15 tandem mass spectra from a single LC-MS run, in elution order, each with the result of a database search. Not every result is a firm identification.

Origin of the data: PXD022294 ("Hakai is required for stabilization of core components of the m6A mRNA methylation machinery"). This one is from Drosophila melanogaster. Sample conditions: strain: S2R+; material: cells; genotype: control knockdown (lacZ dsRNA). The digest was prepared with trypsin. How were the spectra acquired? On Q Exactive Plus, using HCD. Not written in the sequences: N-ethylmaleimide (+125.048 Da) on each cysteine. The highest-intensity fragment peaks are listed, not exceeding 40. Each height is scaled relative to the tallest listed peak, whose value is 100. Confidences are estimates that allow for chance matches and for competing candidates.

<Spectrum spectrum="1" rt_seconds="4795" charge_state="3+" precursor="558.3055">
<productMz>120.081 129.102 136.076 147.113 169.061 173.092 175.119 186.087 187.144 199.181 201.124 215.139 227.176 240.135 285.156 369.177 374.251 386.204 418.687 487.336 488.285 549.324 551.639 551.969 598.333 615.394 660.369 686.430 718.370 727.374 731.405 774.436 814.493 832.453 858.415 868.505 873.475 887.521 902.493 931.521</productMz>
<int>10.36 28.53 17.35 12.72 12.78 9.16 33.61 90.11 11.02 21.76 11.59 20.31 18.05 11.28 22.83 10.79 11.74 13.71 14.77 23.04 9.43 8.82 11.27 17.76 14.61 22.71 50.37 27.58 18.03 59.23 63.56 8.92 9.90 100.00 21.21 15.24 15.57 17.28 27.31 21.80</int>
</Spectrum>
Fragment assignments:
  175.119 y1 +R
  374.251 y3 +AK
  487.336 y4 +L
  615.394 y5 +Q
  686.430 y6 +A
  814.493 y7 +Q
  598.333 b5
  727.374 b6 +E
  858.415 b7 +M
  120.081 b2-NH3^2+
  551.969 precursor-H2O^3+
Candidate: RVQVDEMQAQLAKR as its M+1 isotope [99%]

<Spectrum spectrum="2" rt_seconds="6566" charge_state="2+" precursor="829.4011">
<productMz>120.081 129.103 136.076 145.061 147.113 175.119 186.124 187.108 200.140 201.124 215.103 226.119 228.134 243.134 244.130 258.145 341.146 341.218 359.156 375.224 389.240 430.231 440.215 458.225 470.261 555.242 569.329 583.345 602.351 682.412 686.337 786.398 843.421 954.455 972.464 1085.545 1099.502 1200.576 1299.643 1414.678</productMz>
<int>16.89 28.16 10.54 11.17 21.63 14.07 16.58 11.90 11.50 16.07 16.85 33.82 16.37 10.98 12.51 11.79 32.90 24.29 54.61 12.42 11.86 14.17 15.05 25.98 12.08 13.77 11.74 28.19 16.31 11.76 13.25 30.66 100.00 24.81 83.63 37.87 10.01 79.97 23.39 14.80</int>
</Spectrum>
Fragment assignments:
  147.113 y1 +K
  389.240 y3 +IE
  786.398 y7
  843.421 y8 +G
  972.464 y9 +Q(deam)
  1085.545 y10 +I
  1200.576 y11 +D
  1299.643 y12 +V
  1414.678 y13 +D
  145.061 b2 +GS
  244.130 b3 +V
  359.156 b4 +D
  458.225 b5 +V
  686.337 b7 +DI
  129.103 y1-H2O
  258.145 y2-H2O
  954.455 y9-H2O
  226.119 b3-H2O
  341.146 b4-H2O
  440.215 b5-H2O
  555.242 b6-H2O
  430.231 a5
  187.108 internal-SV
  215.103 internal-VD
  243.134 internal-IQ(deam)
Candidate: GSVDVDIQ(deam)GPNGEIEK [99%]

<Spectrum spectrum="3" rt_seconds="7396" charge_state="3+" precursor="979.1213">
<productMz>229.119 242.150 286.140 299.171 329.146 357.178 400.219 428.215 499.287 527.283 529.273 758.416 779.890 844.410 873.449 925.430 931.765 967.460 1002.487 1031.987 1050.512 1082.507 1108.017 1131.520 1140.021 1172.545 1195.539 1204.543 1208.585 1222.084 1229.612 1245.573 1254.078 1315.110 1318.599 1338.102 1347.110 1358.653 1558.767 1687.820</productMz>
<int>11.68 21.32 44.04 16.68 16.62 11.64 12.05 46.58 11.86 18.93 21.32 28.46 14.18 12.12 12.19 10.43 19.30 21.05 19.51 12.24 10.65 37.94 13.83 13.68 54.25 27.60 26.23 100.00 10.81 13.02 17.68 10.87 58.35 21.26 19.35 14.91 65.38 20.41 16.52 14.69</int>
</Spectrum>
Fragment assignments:
  529.273 y5
  758.416 y7 +TK
  873.449 y8 +D
  1002.487 y9 +E
  1229.612 y11 +NL
  1358.653 y12 +E
  1558.767 y14 +SI
  779.890 y14^2+
  1687.820 y15 +E
  844.410 y15^2+
  967.460 y17^2+ +M(ox)V
  1031.987 y18^2+ +E
  1082.507 y19^2+ +T
  1140.021 y20^2+ +D
  1204.543 y21^2+ +E
  1254.078 y22^2+ +V
  1318.599 y23^2+ +E
  1347.110 y24^2+ +G
  242.150 b3 +AAV
  299.171 b4 +G
  428.215 b5 +E
  527.283 b6 +V
  1050.512 y19-CH4SO^2+
  1108.017 y20-CH4SO^2+
  1172.545 y21-CH4SO^2+
  1195.539 y21-H2O^2+
  1222.084 y22-CH4SO^2+
  1245.573 y22-NH3^2+
  1315.110 y24-CH4SO^2+
  1338.102 y24-H2O^2+
  400.219 a5
  499.287 a6
  229.119 internal-EV
  286.140 internal-VGE
  357.178 internal-IEN
Candidate: AAVGEVEDTEM(ox)VESIENLEDTKGHSTK as its M+1 isotope [99%]

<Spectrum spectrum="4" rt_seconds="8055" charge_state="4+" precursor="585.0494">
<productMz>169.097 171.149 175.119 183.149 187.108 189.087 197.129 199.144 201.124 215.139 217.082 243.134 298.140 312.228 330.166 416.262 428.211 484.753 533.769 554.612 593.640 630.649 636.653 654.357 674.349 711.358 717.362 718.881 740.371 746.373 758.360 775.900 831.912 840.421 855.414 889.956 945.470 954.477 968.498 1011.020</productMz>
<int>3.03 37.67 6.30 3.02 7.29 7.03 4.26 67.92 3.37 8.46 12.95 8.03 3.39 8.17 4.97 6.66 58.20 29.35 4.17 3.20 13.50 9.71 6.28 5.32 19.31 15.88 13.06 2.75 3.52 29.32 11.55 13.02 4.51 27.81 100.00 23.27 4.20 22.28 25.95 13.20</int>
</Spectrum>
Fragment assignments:
  175.119 y1 +R
  416.262 y3 +QL
  533.769 y8^2+
  654.357 y10^2+ +KL
  718.881 y11^2+ +E
  775.900 y12^2+ +N
  840.421 y13^2+ +E
  889.956 y14^2+ +V
  593.640 y14^3+
  954.477 y15^2+ +E
  636.653 y15^3+
  1011.020 y16^2+ +L
  674.349 y16^3+
  717.362 y17^3+ +E
  746.373 y18^3+ +S
  187.108 b2 +VS
  831.912 y13-NH3^2+
  945.470 y15-H2O^2+
  169.097 b2-H2O
  298.140 b3-H2O
  330.166 internal-SEL
Candidate: VSELEVENEKLRSEYDQLR as its M+1 isotope [99%]

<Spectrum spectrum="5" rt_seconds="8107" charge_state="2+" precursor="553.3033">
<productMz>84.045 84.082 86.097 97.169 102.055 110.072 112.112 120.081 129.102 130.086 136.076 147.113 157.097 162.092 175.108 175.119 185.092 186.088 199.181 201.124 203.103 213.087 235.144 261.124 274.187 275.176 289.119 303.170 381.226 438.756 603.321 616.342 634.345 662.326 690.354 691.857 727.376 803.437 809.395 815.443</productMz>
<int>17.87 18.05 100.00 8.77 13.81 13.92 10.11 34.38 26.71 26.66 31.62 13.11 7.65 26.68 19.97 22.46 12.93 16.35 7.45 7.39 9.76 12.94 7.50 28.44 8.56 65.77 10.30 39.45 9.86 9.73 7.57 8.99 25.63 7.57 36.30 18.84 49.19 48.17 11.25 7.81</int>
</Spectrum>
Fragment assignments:
  175.119 y1 +R
  603.321 y6
  690.354 y7 +S
  303.170 b2 +(+26)-IY
  803.437 b7
  112.112 a1
  275.176 a2
  201.124 internal-IS
  86.097 immonium L/I
  136.076 immonium Y
Candidate: (+26)-IYISVNSGAR [80%]; alternatively other [20%]

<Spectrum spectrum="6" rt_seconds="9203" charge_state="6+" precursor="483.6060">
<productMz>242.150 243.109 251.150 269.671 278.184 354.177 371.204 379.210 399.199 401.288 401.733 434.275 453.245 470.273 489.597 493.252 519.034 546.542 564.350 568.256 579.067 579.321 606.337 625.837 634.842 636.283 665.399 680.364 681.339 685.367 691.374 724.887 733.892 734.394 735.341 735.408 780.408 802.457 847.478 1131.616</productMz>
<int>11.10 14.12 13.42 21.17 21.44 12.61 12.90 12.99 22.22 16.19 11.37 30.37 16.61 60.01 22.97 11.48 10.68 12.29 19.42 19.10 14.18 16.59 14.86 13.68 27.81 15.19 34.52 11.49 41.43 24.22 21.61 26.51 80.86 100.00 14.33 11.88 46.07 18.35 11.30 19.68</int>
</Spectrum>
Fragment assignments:
  401.288 y3 +LIR
  564.350 y4 +Y
  665.399 y5 +T
  802.457 y6 +H
  401.733 y6^2+
  1131.616 y9 +SEL
  634.842 y10^2+ +H
  685.367 y11^2+ +T
  733.892 y12^2+ +P
  489.597 y12^3+
  691.374 y17^3+
  470.273 b5
  625.837 y10-H2O^2+
  724.887 y12-H2O^2+
  453.245 b5-NH3
  242.150 internal-LQ
  243.109 internal-NQ
  251.150 internal-HL
  371.204 internal-KGNA
  379.210 internal-LQH
  493.252 internal-QHLN
  734.394 y12^2+ iso1
Candidate: VKGNAILQHLNQIPTHSELHTYLIR as its M+1 isotope [90%]

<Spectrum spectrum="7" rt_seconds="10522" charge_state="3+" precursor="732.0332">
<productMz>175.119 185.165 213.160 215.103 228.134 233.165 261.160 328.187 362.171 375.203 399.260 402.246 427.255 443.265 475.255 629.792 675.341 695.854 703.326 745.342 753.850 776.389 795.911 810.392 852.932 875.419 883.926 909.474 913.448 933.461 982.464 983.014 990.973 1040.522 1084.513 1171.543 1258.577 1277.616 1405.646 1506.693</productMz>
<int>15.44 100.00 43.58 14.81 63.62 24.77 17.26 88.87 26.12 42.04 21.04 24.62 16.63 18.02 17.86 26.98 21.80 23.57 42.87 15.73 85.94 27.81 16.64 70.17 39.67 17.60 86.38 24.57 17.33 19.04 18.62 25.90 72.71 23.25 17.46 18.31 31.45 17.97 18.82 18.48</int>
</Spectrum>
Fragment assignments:
  175.119 y1 +R
  402.246 y3 +NL
  675.341 y6 +SAD
  776.389 y7 +T
  913.448 y8 +H
  1084.513 y10 +GN
  1171.543 y11 +S
  1258.577 y12 +S
  629.792 y12^2+
  1405.646 y13 +F
  703.326 y13^2+
  1506.693 y14 +T
  753.850 y14^2+
  810.392 y15^2+ +L
  883.926 y16^2+ +F
  933.461 y17^2+ +V
  990.973 y18^2+ +D
  213.160 b2 +IV
  328.187 b3 +D
  427.255 b4 +V
  745.342 y14-NH3^2+
  875.419 y16-NH3^2+
  982.464 y18-NH3^2+
  185.165 a2
  399.260 a4
  215.103 internal-VD
  228.134 internal-NL
  233.165 internal-FL-CO
  261.160 internal-FL
  362.171 internal-DVF
  475.255 internal-DVFL
Candidate: IVDVFLTFSSGNHTSADNLR as its M+1 isotope [90%]

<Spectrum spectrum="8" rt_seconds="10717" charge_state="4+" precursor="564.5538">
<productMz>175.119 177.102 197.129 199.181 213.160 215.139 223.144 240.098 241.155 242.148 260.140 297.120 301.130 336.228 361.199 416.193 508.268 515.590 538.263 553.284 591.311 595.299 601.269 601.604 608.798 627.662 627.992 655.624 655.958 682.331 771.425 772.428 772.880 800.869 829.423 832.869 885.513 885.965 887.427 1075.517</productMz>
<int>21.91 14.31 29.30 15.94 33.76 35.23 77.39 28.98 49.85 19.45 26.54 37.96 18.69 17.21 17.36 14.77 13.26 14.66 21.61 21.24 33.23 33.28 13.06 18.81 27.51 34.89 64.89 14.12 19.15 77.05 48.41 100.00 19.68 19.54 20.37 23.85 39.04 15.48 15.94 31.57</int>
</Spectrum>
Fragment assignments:
  175.119 y1 +R
  591.311 y5
  1075.517 y9
  538.263 y9^2+
  772.880 y12^2+ +CIK
  515.590 y12^3+
  829.423 y13^2+ +L
  553.284 y13^3+
  885.965 y14^2+ +L
  215.139 a2
Candidate: EIIQLLCIKPYSHSELSR as its M+1 isotope [90%]

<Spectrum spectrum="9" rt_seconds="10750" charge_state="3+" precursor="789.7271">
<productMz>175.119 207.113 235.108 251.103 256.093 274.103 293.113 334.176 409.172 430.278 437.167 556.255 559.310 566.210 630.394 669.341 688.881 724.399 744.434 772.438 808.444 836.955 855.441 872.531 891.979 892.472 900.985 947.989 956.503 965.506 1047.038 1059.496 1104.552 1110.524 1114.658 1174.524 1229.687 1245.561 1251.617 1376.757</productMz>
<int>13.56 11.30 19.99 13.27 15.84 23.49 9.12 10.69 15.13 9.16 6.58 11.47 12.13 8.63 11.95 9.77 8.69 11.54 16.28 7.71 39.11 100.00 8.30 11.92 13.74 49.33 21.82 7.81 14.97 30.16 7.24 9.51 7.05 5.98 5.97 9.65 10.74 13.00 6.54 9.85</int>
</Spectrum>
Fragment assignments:
  175.119 y1 +R
  430.278 y4 +AIA
  630.394 y6 +SI
  744.434 y7 +N
  872.531 y8 +K
  1114.658 y10 +EL
  1229.687 y11 +D
  1376.757 y12 +F
  688.881 y12^2+
  724.399 y13^2+ +A
  808.444 y15^2+ +PA
  836.955 y16^2+ +G
  900.985 y17^2+ +Q
  965.506 y18^2+ +E
  1047.038 y19^2+ +Y
  1104.552 y20^2+ +D
  274.103 b3 +ASD
  437.167 b4 +Y
  566.210 b5 +E
  891.979 y17-H2O^2+
  892.472 y17-NH3^2+
  956.503 y18-H2O^2+
  256.093 b3-H2O
  409.172 a4
  293.113 internal-YE
Candidate: ASDYEQGPAAFDELKNSIAIAR as its M+1 isotope [99%]

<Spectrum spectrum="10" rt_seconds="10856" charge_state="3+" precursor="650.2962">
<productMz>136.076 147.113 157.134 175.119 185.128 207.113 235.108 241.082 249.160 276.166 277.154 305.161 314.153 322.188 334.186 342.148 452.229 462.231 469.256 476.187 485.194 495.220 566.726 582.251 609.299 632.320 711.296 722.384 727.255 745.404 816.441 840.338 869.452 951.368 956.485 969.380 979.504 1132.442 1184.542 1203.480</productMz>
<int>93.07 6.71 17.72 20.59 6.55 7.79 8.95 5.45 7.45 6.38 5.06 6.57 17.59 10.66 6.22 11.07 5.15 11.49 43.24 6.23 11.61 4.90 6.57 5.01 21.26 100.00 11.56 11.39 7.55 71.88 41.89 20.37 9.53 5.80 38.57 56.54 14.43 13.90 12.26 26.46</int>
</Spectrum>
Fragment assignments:
  175.119 y1 +R
  322.188 y2 +F
  469.256 y3 +F
  632.320 y4 +Y
  745.404 y5 +L
  816.441 y6 +A
  979.504 y7 +Y
  495.220 b4
  582.251 b5 +S
  711.296 b6 +E
  840.338 b7 +E
  969.380 b8 +E
  485.194 b8^2+
  1132.442 b9 +Y
  566.726 b9^2+
  1203.480 b10 +A
  305.161 y2-NH3
  452.229 y3-NH3
  951.368 b8-H2O
  476.187 b8-H2O^2+
  157.134 internal-AL-CO
  185.128 internal-AL
  207.113 internal-YA-CO
  235.108 internal-YA
  249.160 internal-LY-CO
  277.154 internal-LY
  136.076 immonium Y
Candidate: LEHDSEEEYALYFFR as its M+1 isotope [99%]

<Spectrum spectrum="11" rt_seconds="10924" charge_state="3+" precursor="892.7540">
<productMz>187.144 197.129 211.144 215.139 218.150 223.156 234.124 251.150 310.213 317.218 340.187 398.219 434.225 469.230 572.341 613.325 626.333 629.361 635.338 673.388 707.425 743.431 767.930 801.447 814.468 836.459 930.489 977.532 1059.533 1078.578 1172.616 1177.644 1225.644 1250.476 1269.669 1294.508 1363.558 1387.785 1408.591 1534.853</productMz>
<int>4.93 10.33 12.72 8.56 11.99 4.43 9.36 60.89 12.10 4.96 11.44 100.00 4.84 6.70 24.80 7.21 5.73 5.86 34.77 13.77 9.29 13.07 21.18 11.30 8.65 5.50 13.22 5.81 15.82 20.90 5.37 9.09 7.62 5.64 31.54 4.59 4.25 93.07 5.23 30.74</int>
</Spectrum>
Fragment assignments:
  218.150 y2 +AK
  317.218 y3 +V
  572.341 y6 +PSA
  673.388 y7 +T
  801.447 y8 +Q
  930.489 y9 +E
  1059.533 y10 +E
  1172.616 y11 +L
  1269.669 y12 +P
  635.338 y12^2+
  215.139 b2 +IT
  1294.508 b11
  626.333 y12-H2O^2+
  197.129 b2-H2O
  310.213 b3-H2O
  187.144 a2
  340.187 internal-ELP
  469.230 internal-EELP
Candidate: ITIPESIDNEELPLEEQTPSAVAK with an iron(III) ion in place of three protons (+52.911 Da); the site is not settled [40%]; alternatively other [60%]

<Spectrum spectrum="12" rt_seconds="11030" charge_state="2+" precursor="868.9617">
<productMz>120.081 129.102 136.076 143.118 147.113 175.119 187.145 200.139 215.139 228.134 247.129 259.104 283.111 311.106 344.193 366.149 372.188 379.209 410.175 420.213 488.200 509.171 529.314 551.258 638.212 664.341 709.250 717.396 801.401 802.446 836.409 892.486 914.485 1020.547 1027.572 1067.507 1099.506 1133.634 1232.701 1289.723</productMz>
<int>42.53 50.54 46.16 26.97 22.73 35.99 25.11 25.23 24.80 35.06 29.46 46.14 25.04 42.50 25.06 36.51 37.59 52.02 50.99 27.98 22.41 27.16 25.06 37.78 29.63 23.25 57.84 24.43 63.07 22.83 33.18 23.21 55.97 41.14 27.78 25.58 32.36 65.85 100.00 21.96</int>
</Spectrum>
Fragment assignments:
  247.129 y2 +LD
  892.486 b9
  1020.547 b10 +Q
  1133.634 b11 +L
  1232.701 b12 +V
  1289.723 b13 +G
  802.446 b16^2+ +SNL
  488.200 y5-NH3
  143.118 a2
  259.104 internal-GSN
  372.188 internal-GSNL
  379.209 internal-GLHA
Candidate: GITLEGLHAQLVGSNLD [90%]

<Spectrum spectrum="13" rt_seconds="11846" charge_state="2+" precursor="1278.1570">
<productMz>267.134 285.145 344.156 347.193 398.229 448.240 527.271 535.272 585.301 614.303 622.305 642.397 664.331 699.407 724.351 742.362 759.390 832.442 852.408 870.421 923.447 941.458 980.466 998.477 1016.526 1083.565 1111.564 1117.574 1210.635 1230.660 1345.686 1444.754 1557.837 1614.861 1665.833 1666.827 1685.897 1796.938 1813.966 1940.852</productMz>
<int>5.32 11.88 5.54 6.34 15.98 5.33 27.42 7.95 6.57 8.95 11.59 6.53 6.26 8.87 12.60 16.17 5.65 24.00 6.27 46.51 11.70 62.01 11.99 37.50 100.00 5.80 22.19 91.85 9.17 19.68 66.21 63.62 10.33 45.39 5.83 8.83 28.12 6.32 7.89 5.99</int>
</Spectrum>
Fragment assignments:
  347.193 y3 +AEK
  448.240 y4 +T
  535.272 y5 +S
  622.305 y6 +S
  832.442 y8 +PL
  1016.526 y10 +PS
  1117.574 y11 +T
  1230.660 y12 +I
  1345.686 y13 +D
  1444.754 y14 +V
  1557.837 y15 +I
  1614.861 y16 +G
  1685.897 y17 +A
  1813.966 y18 +Q
  285.145 b2 +(ac)-LE
  398.229 b3 +L
  527.271 b4 +E
  614.303 b5 +S
  742.362 b6 +Q
  870.421 b7 +Q
  941.458 b8 +A
  998.477 b9 +G
  1111.564 b10 +I
  1210.635 b11 +V
  1796.938 y18-NH3
  267.134 b2-H2O
  724.351 b6-H2O
  852.408 b7-H2O
  923.447 b8-H2O
  980.466 b9-H2O
  1083.565 a10
  344.156 internal-SQQ
Candidate: (ac)-LELESQQAGIVDITPSPLSSTAEK [90%]

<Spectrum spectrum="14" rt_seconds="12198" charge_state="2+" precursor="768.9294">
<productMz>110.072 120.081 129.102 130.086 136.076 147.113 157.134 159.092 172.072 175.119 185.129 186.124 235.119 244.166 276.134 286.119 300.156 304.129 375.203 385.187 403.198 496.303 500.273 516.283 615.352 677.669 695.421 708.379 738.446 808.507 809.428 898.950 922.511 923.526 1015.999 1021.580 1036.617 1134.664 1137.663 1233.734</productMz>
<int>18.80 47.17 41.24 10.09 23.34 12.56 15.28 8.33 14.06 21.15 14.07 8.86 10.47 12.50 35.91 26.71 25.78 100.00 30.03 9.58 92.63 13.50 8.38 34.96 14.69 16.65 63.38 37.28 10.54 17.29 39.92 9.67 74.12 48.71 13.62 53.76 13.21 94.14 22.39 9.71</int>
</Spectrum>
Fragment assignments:
  175.119 y1 +R
  496.303 y4 +ALH
  708.379 y6 +PD
  809.428 y7 +T
  922.511 y8 +L
  1021.580 y9 +V
  1134.664 y10 +L
  1233.734 y11 +V
  304.129 b2 +(ac)-NF
  403.198 b3 +V
  516.283 b4 +L
  615.352 b5 +V
  286.119 b2-H2O
  385.187 b3-H2O
  276.134 a2
  375.203 a3
  157.134 internal-AL-CO
  185.129 internal-AL
  300.156 internal-DAL
  110.072 immonium H
  120.081 immonium F
Candidate: (ac)-NFVLVLTPDALHR [65%]; alternatively other [35%]

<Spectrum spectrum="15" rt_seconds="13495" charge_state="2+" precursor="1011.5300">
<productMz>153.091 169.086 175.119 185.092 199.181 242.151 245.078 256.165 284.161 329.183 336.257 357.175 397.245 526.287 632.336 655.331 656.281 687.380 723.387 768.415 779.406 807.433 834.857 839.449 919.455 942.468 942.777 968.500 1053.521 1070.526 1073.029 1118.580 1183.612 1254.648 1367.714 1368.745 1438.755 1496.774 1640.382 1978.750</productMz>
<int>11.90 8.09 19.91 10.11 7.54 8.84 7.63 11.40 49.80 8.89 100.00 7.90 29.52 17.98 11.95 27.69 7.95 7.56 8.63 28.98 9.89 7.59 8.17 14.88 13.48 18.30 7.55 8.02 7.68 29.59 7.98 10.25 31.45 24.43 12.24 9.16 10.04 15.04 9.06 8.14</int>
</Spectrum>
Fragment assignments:
  175.119 y1 +R
  632.336 y5
  779.406 y6 +F
  942.468 y7 +Y
  1070.526 y8 +Q
  1183.612 y9 +L
  1254.648 y10 +A
  1496.774 y12 +EL
  185.092 b2 +(ac)-AA
  284.161 b3 +V
  397.245 b4 +I
  526.287 b5 +E
  655.331 b6 +E
  768.415 b7 +L
  839.449 b8 +A
  256.165 a3
  242.151 internal-LQ
  329.183 internal-NLT
  357.175 internal-ENL
Candidate: (ac)-AAVIEELALQYFENLTR [90%]